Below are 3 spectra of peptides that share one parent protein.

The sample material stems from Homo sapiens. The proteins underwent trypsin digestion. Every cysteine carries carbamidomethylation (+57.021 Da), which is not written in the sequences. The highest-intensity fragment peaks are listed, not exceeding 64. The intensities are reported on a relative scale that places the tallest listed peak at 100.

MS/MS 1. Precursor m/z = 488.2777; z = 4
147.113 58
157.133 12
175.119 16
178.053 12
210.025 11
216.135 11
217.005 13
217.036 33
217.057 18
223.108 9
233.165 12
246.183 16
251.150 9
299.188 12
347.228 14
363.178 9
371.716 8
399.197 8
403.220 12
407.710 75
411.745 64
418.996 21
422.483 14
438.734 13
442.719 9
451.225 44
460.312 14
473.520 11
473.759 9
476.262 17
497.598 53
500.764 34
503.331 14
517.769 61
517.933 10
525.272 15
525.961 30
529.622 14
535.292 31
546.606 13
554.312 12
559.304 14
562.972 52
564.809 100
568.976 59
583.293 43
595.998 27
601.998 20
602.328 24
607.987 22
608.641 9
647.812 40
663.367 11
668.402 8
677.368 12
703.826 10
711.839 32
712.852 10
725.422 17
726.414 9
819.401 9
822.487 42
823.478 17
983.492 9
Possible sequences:
1. RAVSREDSVKPGAHLTVK [99%]
Fragment annotation:
| m/z | ion |
|---|---|
| 147.113 | y1 |
| 246.183 | y2 |
| 251.150 | internal HL |
| 299.188 | y5++ |
| 347.228 | y3 |
| 363.178 | internal PGAH |
| 399.197 | b7-NH3++ |
| 407.710 | b7++ |
| 411.745 | y8++ |
| 442.719 | b8-NH3++ |
| 451.225 | b8++ |
| 460.312 | y4 |
| 476.262 | internal PGAHL |
| 497.598 | b14+++ |
| 500.764 | b9++ |
| 535.292 | b15+++ |
| 564.809 | b10++ |
| 568.976 | b16+++ |
| 601.998 | b17+++ |
| 602.328 | b17+++ isotope |
| 668.402 | y6 |
| 677.368 | b13++ |
| 725.422 | y7 |
| 822.487 | y8 |
| 983.492 | b9-NH3 |

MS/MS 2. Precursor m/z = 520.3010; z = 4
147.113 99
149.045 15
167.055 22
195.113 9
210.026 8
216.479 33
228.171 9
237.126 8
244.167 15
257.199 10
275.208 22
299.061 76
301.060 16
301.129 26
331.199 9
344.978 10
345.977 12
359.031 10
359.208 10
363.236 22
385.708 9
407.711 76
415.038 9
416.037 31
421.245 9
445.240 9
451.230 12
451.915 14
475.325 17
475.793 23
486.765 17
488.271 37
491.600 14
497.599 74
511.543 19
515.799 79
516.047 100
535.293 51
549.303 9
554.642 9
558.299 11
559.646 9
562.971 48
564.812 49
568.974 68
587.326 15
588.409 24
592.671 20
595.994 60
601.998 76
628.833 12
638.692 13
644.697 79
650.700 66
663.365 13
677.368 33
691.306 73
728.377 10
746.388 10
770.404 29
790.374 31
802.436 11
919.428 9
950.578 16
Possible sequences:
1. RAVSREDSVKPGAHLTVKK [99%]
Fragment annotation:
| m/z | ion |
|---|---|
| 147.113 | y1 |
| 228.171 | internal VK |
| 275.208 | y2 |
| 363.236 | y6++ |
| 407.711 | b7++ |
| 451.230 | b8++ |
| 451.915 | b13+++ |
| 475.325 | y4 |
| 475.793 | y9++ |
| 497.599 | b14+++ |
| 515.799 | p-H2O++++ |
| 516.047 | p-NH3++++ |
| 535.293 | b15+++ |
| 564.812 | b10++ |
| 568.974 | b16+++ |
| 588.409 | y5 |
| 601.998 | b17+++ |
| 644.697 | b18+++ |
| 677.368 | b13++ |
| 802.436 | b15++ |
| 950.578 | y9 |
Apparently also in the isolation window: KKAEPSEVDMNSPK, 3+, precursor 520.60. Ions: y2 244.167, b2 257.199, y3 331.199, y4 445.240, y6 691.306, b7 770.404, y7 790.374

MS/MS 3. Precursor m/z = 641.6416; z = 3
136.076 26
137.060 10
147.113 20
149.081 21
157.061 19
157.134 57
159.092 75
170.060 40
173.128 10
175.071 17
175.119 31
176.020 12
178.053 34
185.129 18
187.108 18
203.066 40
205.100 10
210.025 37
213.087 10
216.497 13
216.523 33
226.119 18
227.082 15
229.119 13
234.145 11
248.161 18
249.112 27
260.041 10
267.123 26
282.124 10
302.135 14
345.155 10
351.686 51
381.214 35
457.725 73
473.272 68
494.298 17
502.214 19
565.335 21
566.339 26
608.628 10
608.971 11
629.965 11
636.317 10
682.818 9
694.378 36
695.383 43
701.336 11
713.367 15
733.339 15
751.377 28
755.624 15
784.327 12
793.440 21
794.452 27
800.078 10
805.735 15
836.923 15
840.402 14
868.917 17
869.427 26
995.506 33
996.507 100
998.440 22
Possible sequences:
1. WGTLTDCVVM[Oxidation]RDPQTK [99%]
Fragment annotation:
| m/z | ion |
|---|---|
| 147.113 | y1 |
| 159.092 | imm W |
| 248.161 | y2 |
| 345.155 | b3 |
| 473.272 | y4 |
| 682.818 | y11++ |
| 733.339 | y12++ |
| 836.923 | y15-CH4SO++ |
| 840.402 | y14++ |
| 868.917 | y15++ |

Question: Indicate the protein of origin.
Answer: Heterogeneous nuclear ribonucleoprotein A3 (HNRNPA3, P51991).

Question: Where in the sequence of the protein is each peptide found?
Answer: WGTLTDCVVMRDPQTK (58-73), RAVSREDSVKPGAHLTVK (109-126), RAVSREDSVKPGAHLTVKK (109-127).

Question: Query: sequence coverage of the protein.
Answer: The sequence coverage is 35 of 378 residues, equal to 9%.